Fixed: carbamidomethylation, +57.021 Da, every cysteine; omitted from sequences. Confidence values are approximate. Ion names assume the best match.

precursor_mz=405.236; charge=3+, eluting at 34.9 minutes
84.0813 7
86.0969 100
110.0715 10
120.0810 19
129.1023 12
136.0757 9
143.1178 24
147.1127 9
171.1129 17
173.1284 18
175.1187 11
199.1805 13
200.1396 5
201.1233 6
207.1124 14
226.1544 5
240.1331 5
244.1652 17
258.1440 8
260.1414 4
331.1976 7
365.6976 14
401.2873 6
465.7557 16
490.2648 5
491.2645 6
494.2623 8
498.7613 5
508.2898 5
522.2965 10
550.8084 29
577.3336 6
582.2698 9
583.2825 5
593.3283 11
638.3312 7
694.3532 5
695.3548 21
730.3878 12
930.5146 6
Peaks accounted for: y1 +K at 147.1127, y2 +P at 244.1652, y3 +S at 331.1976, y4 +Y at 494.2623, y5 +V at 593.3283, y6 +H at 730.3878, y6++ at 365.6976, y8++ +SL at 465.7557, y9++ +L at 522.2965, y10++ +G at 550.8084, b2 +LG at 171.1129, y1-H2O at 129.1023, y2-H2O at 226.1544, a2 at 143.1178, internal LS-CO at 173.1284, internal LS at 201.1233, internal GLS-H2O at 240.1331, internal GLS at 258.1440, immonium K-NH3 at 84.0813, immonium L/I at 86.0969, immonium H at 110.0715, immonium Y at 136.0757
Rank 1: LGLSLHVYSPK [almost certain, 99%]
Chemical formula: C57H92N14O15
Theoretical neutral mass: 1212.6867 Da
Matched intensity: 70%
From protein: UDP-glucose:glycoprotein glucosyltransferase (PSYICH_LOCUS4125, A0A9P0GAM0)
Protein's organism: Psylliodes chrysocephalus
Observed mass: 1212.686 Da
Residues the ladder does not order: S4-L5

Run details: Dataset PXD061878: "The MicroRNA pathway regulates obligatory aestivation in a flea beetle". The sample material stems from Psylliodes chrysocephalus. Proteins were subjected to digestion with trypsin. Instrument and fragmentation method: Q Exactive, HCD.